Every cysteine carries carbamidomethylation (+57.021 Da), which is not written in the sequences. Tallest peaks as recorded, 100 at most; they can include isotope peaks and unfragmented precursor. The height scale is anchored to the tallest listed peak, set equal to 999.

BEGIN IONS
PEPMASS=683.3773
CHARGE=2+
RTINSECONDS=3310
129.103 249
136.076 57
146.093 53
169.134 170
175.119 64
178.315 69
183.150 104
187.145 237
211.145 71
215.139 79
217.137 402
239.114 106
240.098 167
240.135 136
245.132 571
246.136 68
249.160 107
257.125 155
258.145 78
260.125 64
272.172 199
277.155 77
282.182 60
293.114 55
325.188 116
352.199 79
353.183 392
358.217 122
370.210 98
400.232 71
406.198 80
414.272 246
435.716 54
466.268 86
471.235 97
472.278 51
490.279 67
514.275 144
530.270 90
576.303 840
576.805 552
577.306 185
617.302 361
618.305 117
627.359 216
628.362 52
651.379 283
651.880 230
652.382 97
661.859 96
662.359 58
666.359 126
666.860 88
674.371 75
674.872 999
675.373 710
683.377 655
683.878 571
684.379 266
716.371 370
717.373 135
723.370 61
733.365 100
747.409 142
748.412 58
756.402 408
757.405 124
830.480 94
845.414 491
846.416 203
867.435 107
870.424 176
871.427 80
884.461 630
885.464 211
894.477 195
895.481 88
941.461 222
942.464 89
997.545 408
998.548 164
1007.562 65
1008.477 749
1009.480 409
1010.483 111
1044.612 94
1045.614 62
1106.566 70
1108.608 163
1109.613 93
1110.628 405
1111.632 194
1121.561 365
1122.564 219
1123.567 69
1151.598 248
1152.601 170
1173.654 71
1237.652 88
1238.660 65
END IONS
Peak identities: 414.27 y4+, 747.41 y7+ +SVM[+15.9949], 894.48 y8+ +F, 1007.56 y9+ +L, 1108.61 y10+ +T, 1237.65 y11+ +E, 258.15 b2+ +KE, 472.28 b4+ +TL, 1106.57 b10+, 129.10 y1-H2O+, 830.48 y8-CH4SO+, 1044.61 y10-CH4SO+, 1173.65 y11-CH4SO+, 240.14 b2-H2O+, 651.38 p-CH4SO++, 674.37 p-H2O++, 683.38 p++, 651.88 p-CH4SO++ iso1, 652.38 p-CH4SO++ iso2, 683.88 p++ iso1, 684.38 p++ iso2, 748.41 y7+ iso1, 895.48 y8+ iso1, 1045.61 y10-CH4SO+ iso1, 1109.61 y10+ iso1, 1238.66 y11+ iso1
Call: KETLFSVM[+15.9949]PGLK
Match probability: 99%
PTMs: oxidation on M8 | Bonds covered: 7 of 11 | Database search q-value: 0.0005 | Protein: Inter-alpha-trypsin inhibitor heavy chain H4 (ITIH4, Q14624) | Position in protein: 815-826 | Species: Homo sapiens | Measured neutral mass: 1364.740 Da | Cleavage: one end was not made by the enzyme

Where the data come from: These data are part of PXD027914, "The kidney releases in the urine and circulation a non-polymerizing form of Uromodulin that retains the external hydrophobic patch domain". Source organism: Homo sapiens. Sample details: method: Orbitrap Fusion Lumos, trypsin digest, EThcD. The digesting enzyme was trypsin. Fragmentation method: HCD.